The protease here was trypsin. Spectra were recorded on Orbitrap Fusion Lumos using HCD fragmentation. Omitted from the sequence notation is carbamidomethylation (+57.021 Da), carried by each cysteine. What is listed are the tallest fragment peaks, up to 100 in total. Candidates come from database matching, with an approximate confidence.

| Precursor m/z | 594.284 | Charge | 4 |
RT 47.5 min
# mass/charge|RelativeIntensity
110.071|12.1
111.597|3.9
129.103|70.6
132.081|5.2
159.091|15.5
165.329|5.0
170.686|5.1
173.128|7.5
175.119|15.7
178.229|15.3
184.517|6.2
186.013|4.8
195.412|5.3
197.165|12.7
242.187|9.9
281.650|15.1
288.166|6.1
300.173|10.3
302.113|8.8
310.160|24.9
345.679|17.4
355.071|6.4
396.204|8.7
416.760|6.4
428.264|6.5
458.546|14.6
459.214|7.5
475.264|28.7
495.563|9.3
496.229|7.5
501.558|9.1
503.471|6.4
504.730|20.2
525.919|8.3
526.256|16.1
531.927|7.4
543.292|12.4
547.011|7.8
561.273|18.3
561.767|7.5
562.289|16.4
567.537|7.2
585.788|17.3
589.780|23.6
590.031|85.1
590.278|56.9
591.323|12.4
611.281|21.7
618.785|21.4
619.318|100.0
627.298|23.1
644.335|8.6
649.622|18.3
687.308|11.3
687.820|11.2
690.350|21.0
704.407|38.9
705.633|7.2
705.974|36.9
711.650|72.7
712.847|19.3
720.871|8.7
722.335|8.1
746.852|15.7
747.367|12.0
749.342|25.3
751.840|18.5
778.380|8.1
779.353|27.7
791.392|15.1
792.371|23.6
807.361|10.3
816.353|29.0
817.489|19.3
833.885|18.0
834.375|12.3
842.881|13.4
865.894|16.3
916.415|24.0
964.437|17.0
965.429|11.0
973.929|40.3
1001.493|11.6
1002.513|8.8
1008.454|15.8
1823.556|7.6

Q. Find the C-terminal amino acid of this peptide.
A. Arginine, written R.

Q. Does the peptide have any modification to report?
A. No, there is none to report.

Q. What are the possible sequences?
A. {"KIWDTVEEHDIGCTAGSGKDR": "99%"}

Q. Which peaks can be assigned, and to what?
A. 619.318 -> y6, 590.031 -> p-NH3^4, 711.650 -> y19^3, 590.278 -> p-NH3^4 iso1, 973.929 -> y18^2, 816.353 -> y15^2, 475.264 -> y4, 749.342 -> y20^3, 310.160 -> y6^2, 916.415 -> y17^2, 792.371 -> b13^2, 589.780 -> p-H2O^4, 627.298 -> b10^2, 611.281 -> y17^3, 618.785 -> y12^2, 690.350 -> y7, 504.730 -> y10^2, 751.840 -> y14^2, 649.622 -> y18^3, 561.273 -> y11^2, 833.885 -> b14-H2O^2, 345.679 -> y7^2, 562.289 -> y5, 865.894 -> y16^2, 526.256 -> b4-NH3, 1008.454 -> y10, 175.119 -> y1, 159.091 -> y4^3, 791.392 -> y8, 281.650 -> y5^2, 458.546 -> y13^3, 842.881 -> b14^2, 543.292 -> b4, 834.375 -> b14-NH3^2, 110.071 -> imm H, 1001.493 -> b8, 687.308 -> y13^2, 965.429 -> y18-NH3^2, 807.361 -> y15-H2O^2, 300.173 -> int IW, 242.187 -> b2, 501.558 -> y14^3, 302.113 -> int WD, 396.204 -> y8^2, 644.335 -> b5, 428.264 -> b3
Probable second peptide in the scan: RVYATILNAGTNTDGSK, charge 3, m/z 594.31; its peaks: 591.323 -> b5, 704.407 -> b6, 722.335 -> y7, 779.353 -> y8, 817.489 -> b7, 964.437 -> y10